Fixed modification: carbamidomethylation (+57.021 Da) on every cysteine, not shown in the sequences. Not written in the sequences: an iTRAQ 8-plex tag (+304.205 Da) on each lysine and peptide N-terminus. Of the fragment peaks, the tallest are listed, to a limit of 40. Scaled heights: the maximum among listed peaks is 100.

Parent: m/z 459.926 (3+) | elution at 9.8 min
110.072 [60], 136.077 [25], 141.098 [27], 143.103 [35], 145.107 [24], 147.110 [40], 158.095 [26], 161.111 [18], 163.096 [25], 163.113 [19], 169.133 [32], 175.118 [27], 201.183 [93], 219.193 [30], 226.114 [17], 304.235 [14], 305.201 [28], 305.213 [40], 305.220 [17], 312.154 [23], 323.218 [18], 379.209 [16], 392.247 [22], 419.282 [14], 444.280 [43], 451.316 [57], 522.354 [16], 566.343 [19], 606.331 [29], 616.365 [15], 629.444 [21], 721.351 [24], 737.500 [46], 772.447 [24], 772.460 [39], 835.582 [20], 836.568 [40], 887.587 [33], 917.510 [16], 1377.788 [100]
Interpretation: RPVDVQFGR 90%
Mods: only the fixed ones | Molecular formula: C54[13C]7H100N19[15N]O16 | Monoisotopic mass: 1376.7831 Da
Fragment annotation: y1 175.118 | y3 379.209 | y5 606.331 | y6 721.351 | b4 772.460 | y1-NH3 158.095 | a3 629.444 | precursor 1377.788 | intact tag 305.213

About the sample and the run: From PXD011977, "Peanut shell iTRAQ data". The specimen is from Arachis hypogaea. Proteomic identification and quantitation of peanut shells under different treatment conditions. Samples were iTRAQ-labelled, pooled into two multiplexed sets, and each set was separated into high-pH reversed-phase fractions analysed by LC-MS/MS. Sample conditions: run type: fraction series; material: shell; extract: high-pH reversed-phase peptide fraction; itraq channels: mixed treatment conditions. Protease used: trypsin. MS used: TripleTOF 5600.